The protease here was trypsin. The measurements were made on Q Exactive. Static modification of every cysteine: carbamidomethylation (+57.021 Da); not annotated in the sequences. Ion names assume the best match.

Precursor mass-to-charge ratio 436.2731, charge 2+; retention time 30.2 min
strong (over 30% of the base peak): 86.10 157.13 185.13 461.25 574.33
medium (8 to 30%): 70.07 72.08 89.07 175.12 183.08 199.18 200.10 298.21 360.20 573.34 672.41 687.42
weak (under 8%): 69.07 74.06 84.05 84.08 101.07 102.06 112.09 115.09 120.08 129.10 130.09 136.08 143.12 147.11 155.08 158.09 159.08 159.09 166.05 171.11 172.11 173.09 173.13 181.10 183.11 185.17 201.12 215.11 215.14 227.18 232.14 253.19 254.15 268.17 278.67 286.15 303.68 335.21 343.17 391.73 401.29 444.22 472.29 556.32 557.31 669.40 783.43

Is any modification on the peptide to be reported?
None.

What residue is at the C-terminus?
R (arginine).

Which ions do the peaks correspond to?
74.06 imm. T; 86.10 imm. L/I; 112.09 imm. R-NH3; 157.13 a_2; 158.09 y_1-NH3; 159.08 int TG; 175.12 y_1; 185.13 b_2; 199.18 int LI-CO; 215.11 y_2-NH3; 215.14 int LT; 227.18 int LI; 232.14 y_2; 278.67 y_6-H2O²⁺; 298.21 b_3; 335.21 y_7-H2O²⁺; 343.17 y_4-NH3; 360.20 y_4; 444.22 y_5-NH3; 461.25 y_5; 556.32 y_6-H2O; 574.33 y_6; 669.40 y_7-H2O; 687.42 y_7

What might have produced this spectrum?
ALILTGAGR, probability 99%

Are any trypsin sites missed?
No missed cleavages.

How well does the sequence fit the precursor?
m/z (calc) = 436.2716; error = +3.4 ppm.

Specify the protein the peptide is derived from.
Enoyl-CoA hydratase (WT26_05940, A0A1B4PNZ7, Burkholderia cepacia), residues 52 to 60 (shared; other genes: 18).

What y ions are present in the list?
y1, y2, y4, y5, y6 and y7.